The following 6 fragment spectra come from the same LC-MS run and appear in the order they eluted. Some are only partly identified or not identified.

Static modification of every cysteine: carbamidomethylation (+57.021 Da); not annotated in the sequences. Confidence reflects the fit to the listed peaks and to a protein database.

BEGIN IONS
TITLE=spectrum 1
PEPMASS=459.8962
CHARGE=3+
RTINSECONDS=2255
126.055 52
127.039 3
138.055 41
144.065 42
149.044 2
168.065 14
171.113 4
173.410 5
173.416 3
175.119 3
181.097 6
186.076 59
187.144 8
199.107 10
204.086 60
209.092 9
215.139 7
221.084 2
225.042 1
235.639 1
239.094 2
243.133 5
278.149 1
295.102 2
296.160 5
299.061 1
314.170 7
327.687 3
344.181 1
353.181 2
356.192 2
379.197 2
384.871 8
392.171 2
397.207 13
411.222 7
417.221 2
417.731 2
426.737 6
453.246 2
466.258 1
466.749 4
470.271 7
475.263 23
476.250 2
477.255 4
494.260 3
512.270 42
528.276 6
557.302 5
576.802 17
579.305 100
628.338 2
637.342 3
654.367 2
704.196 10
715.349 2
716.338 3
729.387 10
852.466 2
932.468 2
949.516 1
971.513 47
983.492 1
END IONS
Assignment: LETASPPTR plus O-linked sugar of composition HexNAc2 (+406.159 Da), site not determined (90%)
Neutral mass: 1376.667 Da
Explained peaks:
175.119  y1
470.271  y4
235.639  y4²⁺
557.302  y5
628.338  y6
729.387  y7
243.133  b2
344.181  b3
356.192  y3-NH3
453.246  y4-NH3
397.207  b4-H2O
215.139  a2
138.055  HexNAc fragment
144.065  HexNAc fragment
168.065  HexNAc-2H2O
186.076  HexNAc-H2O
204.086  HexNAc
971.513  Y0
171.113  internal PT-CO
181.097  internal PT-H2O
199.107  internal PT
278.149  internal PPT-H2O
296.160  internal PPT
353.181  internal ASPP

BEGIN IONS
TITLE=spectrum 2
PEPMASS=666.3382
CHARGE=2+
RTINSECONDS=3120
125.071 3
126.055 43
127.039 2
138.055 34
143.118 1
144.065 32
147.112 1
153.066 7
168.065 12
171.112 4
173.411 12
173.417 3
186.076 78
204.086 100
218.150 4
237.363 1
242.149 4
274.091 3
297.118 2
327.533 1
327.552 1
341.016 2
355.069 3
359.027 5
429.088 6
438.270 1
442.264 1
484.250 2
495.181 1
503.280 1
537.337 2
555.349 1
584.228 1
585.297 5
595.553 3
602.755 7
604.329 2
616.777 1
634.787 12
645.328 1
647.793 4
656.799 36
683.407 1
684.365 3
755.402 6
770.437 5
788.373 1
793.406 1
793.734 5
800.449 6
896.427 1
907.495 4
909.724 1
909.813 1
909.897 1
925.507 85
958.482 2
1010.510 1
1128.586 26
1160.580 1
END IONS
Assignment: AVAVTLQSH, carrying O-linked sugar of composition HexNAc2 (+406.159 Da) at an undetermined site (90%)
Neutral mass: 1330.662 Da
Explained peaks:
484.250  y4
585.297  y5
684.365  y6
755.402  y7
171.112  b2
242.149  b3
442.264  b5
555.349  b6
683.407  b7
770.437  b8
537.337  b6-H2O
143.118  a2
138.055  HexNAc fragment
144.065  HexNAc fragment
168.065  HexNAc-2H2O
186.076  HexNAc-H2O
204.086  HexNAc
925.507  Y0
1128.586  Y1

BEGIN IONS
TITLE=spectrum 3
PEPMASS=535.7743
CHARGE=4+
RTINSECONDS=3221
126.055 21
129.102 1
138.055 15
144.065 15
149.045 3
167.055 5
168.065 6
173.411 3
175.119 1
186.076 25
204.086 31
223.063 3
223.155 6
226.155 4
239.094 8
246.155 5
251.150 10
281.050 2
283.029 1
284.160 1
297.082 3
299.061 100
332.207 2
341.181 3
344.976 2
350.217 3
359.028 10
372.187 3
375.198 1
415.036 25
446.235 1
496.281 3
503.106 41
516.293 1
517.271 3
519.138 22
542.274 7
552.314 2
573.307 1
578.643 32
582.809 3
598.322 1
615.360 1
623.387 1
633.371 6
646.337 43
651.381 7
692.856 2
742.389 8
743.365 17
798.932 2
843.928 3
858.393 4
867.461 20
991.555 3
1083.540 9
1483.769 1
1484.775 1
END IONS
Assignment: HLVTTVPKDPEAAEAR with O-linked sugar of composition HexNAc2 (+406.159 Da); the site is not settled (90%)
Neutral mass: 2139.068 Da
Explained peaks:
175.119  y1
246.155  y2
375.198  y3
446.235  y4
517.271  y5
743.365  y7
372.187  y7²⁺
858.393  y8
1083.540  y10
542.274  y10²⁺
692.856  y13²⁺
1483.769  y14
742.389  y14²⁺
798.932  y15²⁺
251.150  b2
350.217  b3
552.314  b5
651.381  b6
991.555  b9
496.281  b9²⁺
582.809  y11-H2O²⁺
332.207  b3-H2O
633.371  b6-H2O
223.155  a2
623.387  a6
138.055  HexNAc fragment
144.065  HexNAc fragment
168.065  HexNAc-2H2O
186.076  HexNAc-H2O
204.086  HexNAc
578.643  Y0³⁺
646.337  Y1³⁺
867.461  Y0²⁺
226.155  internal PK
341.181  internal PKD
1484.775  y14 M+1

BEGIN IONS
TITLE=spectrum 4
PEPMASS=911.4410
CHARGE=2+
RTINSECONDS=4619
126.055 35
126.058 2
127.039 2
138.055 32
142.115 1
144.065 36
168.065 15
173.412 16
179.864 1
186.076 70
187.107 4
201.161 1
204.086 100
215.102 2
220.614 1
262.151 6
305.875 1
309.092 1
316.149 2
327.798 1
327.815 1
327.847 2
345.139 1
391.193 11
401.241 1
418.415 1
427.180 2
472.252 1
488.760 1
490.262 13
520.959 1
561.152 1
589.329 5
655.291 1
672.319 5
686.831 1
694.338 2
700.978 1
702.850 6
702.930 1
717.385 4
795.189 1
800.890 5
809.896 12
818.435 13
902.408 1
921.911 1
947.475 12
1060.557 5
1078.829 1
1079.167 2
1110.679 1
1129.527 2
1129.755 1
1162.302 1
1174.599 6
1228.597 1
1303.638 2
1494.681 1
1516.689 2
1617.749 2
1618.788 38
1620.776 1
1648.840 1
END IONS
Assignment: DVTENLETQVVESR and O-linked sugar of composition HexNAc1 (+203.079 Da), position not fixed by the fragments (90%)
Neutral mass: 1820.867 Da
Explained peaks:
262.151  y2
391.193  y3
490.262  y4
589.329  y5
717.385  y6
818.435  y7
947.475  y8
1060.557  y9
1174.599  y10
1303.638  y11
702.850  y12²⁺
215.102  b2
316.149  b3
672.319  b6
902.408  b8
1129.527  b10
1228.597  b11
472.252  y4-H2O
694.338  y12-NH3²⁺
427.180  b4-H2O
655.291  b6-NH3
187.107  a2
138.055  HexNAc fragment
144.065  HexNAc fragment
168.065  HexNAc-2H2O
186.076  HexNAc-H2O
204.086  HexNAc
809.896  Y0²⁺
1618.788  Y0
345.139  internal TEN

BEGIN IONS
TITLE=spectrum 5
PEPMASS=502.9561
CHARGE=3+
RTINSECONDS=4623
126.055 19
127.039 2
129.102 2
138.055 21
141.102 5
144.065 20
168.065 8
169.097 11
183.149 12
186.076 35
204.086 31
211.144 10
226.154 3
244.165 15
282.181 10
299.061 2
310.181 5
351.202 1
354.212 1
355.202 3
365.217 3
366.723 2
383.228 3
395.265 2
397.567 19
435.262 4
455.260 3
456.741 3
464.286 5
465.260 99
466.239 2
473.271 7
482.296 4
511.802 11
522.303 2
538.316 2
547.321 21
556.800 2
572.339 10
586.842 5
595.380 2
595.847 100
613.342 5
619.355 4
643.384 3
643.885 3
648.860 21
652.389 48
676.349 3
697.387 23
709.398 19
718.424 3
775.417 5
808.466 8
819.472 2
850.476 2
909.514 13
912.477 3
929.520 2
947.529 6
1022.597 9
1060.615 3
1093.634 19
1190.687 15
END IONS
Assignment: LPALTVHVTQPK, carrying O-linked sugar of composition HexNAc1 (+203.079 Da) at an undetermined site (90%)
Neutral mass: 1505.846 Da
Explained peaks:
244.165  y2
473.271  y4
572.339  y5
709.398  y6
355.202  y6²⁺
808.466  y7
909.514  y8
455.260  y8²⁺
1022.597  y9
511.802  y9²⁺
1093.634  y10
547.321  y10²⁺
365.217  y10³⁺
1190.687  y11
595.847  y11²⁺
397.567  y11³⁺
211.144  b2
282.181  b3
395.265  b4
595.380  b6
366.723  b7²⁺
1060.615  b10
129.102  y1-H2O
226.154  y2-H2O
354.212  y3-H2O
538.316  y10-H2O²⁺
586.842  y11-H2O²⁺
183.149  a2
138.055  HexNAc fragment
144.065  HexNAc fragment
168.065  HexNAc-2H2O
186.076  HexNAc-H2O
204.086  HexNAc
435.262  Y0³⁺
652.389  Y0²⁺
141.102  internal PA-CO
169.097  internal PA
383.228  internal PALT
466.239  internal HVTQ
482.296  internal PALTV
619.355  internal PALTVH

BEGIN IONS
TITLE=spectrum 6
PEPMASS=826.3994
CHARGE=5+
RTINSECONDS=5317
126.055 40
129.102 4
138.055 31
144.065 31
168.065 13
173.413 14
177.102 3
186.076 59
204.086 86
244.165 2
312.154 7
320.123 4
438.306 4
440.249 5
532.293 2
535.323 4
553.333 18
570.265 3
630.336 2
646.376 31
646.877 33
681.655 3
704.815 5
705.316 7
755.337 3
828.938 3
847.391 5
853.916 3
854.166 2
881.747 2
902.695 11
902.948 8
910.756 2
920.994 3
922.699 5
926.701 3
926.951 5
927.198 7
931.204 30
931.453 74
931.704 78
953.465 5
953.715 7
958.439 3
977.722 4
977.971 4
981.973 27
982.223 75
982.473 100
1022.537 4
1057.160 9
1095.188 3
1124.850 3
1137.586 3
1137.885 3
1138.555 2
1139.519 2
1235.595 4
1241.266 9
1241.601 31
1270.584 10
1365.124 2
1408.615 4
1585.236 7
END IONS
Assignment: none found
Neutral mass: 4126.961 Da

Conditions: The biological source of the sample is Homo sapiens. Recorded for this sample: material: cells; extract: tryptic digest, VVA lectin enrichment (Tn glycopeptides). The digest was prepared with trypsin. Instrument: Orbitrap Fusion, HCD.